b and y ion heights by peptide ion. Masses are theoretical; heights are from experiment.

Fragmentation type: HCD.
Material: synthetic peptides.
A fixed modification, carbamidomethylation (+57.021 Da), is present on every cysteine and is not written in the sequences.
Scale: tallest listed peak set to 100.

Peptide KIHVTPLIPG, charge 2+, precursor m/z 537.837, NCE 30
173.0921;100.0 y2
286.1761;2.0 y3
395.2527;4.0 b7(2+)
451.7947;3.0 b8(2+)
478.3136;2.0 b4
579.3613;3.0 b5
789.4981;7.0 b7
902.5822;24.0 b8

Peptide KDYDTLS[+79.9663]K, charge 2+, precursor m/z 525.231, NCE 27
147.1128;24.0 y1
244.1292;34.0 b2
314.1112;10.0 y2
407.1925;10.0 b3
522.2195;100.0 b4
528.2429;10.0 y4
623.2672;14.0 b5
736.3512;28.0 b6
921.3601;30.0 y7

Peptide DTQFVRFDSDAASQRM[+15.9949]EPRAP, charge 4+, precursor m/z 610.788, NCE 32
116.0706;18.0 y1
187.1077;5.0 y2
217.0819;14.0 b2
343.2088;2.0 y3
345.1405;15.0 b3
440.2616;26.0 y4
492.2089;7.0 b4
544.2693;8.0 y9(2+)
579.7878;15.0 y10(2+)
615.3064;26.0 y11(2+)
617.2919;19.0 y16(3+)
650.3146;31.0 y17(3+)
672.8199;6.0 y12(2+)
699.3375;100.0 y18(3+)
716.3396;18.0 y6
742.0236;71.0 y19(3+)
847.3835;4.0 y15(2+)

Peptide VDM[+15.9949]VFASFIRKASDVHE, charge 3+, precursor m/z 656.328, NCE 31
148.0604;18.0 y1
215.1026;26.0 b2
285.1194;27.0 y2
362.1380;58.0 b3
384.1878;23.0 y3
461.2065;10.0 b4
527.7856;2.0 y9(2+)
601.3198;4.0 y10(2+)
608.2748;1.0 b5
644.8359;16.0 y11(2+)
680.3544;54.0 y12(2+)
691.3685;2.0 b12(2+)
753.8886;100.0 y13(2+)
785.3788;2.0 y7
792.3979;4.0 b14(2+)
803.4229;71.0 y14(2+)
876.9406;35.0 y15(2+)
1468.7617;1.0 b13

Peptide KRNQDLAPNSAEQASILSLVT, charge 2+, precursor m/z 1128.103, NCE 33
219.1339;8.0 y2
285.2033;4.0 b2
399.2463;4.0 b3
527.3049;6.0 b4
562.7940;3.0 b10(2+)
598.3126;7.0 b11(2+)
642.3318;40.0 b5
662.8339;19.0 b12(2+)
726.8631;34.0 b13(2+)
755.4158;30.0 b6
762.3817;49.0 b14(2+)
805.8977;77.0 b15(2+)
826.4530;100.0 b7
862.4398;63.0 b16(2+)
918.9818;54.0 b17(2+)
923.5057;4.0 b8
962.4978;41.0 b18(2+)
1019.0398;25.0 b19(2+)
1037.5487;10.0 b9
1068.5740;22.0 b20(2+)
1124.5807;4.0 b10
1195.6178;11.0 b11
1324.6604;13.0 b12
1452.7190;2.0 b13

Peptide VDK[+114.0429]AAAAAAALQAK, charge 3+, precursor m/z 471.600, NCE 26
147.1128;10.0 y1
218.1499;15.0 y2
300.1610;5.0 b5(2+)
301.1870;10.0 y6(2+)
335.6796;14.0 b6(2+)
336.7056;4.0 y7(2+)
346.2085;19.0 y3
371.1981;33.0 b7(2+)
372.2242;5.0 y8(2+)
406.7167;19.0 b8(2+)
442.2352;13.0 b9(2+)
459.2926;57.0 y4
528.2776;7.0 b4
530.3297;82.0 y5
599.3148;18.0 b5
599.8488;8.0 y12(2+)
601.3668;100.0 y6
670.3519;54.0 b6
672.4039;58.0 y7
741.3890;57.0 b7
743.4410;17.0 y8
812.4261;31.0 b8
814.4781;9.0 y9
883.4632;8.0 b9

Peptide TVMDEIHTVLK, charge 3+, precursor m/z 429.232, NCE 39
147.1128;100.0 y1
201.1234;78.0 b2
260.1969;60.0 y2
299.1896;10.0 y5(2+)
355.7316;6.0 y6(2+)
359.2653;27.0 y3
460.3130;51.0 y4
477.7664;5.0 y8(2+)
597.3719;63.0 y5
710.4559;17.0 y6
826.3763;4.0 b7
839.4985;11.0 y7
954.5255;29.0 y8

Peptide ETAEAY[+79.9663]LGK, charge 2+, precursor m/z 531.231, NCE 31
147.1128;8.0 y1
204.1343;30.0 y2
231.0975;11.0 b2
302.1347;4.0 b3
316.1462;1.0 y5(2+)
317.2183;33.0 y3
416.1860;4.0 y7(2+)
466.7099;1.0 y8(2+)
560.2480;48.0 y4
631.2851;100.0 y5
760.3277;25.0 y6
831.3648;54.0 y7
932.4125;4.0 y8

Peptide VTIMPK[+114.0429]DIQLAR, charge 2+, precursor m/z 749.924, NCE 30
175.1190;3.0 y1
201.1234;13.0 b2
314.2074;8.0 b3
445.2479;3.0 b4
527.8038;98.0 y8(2+)
593.3240;40.0 y9(2+)
600.3828;6.0 y5
715.4097;6.0 y6
957.5476;5.0 y7
1054.6003;100.0 y8
1185.6409;28.0 y9
1298.7250;3.0 y10

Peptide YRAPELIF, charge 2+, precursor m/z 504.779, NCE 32
166.0863;47.0 y1
279.1703;9.0 y2
309.1557;3.0 b5(2+)
320.1717;2.0 b2
365.6978;6.0 b6(2+)
391.2088;3.0 b3
422.2398;1.0 b7(2+)
617.3042;48.0 b5
730.3882;100.0 b6
843.4723;26.0 b7

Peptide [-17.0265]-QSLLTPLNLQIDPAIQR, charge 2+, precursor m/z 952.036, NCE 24
175.1190;4.0 y1
303.1775;17.0 y2
312.1554;2.0 b3
416.2616;4.0 y3
425.2395;21.0 b4
487.2987;1.0 y4
526.2871;64.0 b5
584.3515;41.0 y5
623.3399;1.0 b6
689.3961;100.0 y12(2+)
699.3784;36.0 y6
736.4240;4.0 b7
739.9199;34.0 y13(2+)
796.4620;5.0 y14(2+)
812.4625;15.0 y7
850.4669;2.0 b8
853.0040;1.0 y15(2+)
940.5211;26.0 y8
963.5510;21.0 b9
1053.6051;13.0 y9
1091.6095;2.0 b10
1167.6481;12.0 y10
1204.6936;8.0 b11
1280.7321;1.0 y11
1377.7849;72.0 y12
1478.8325;4.0 y13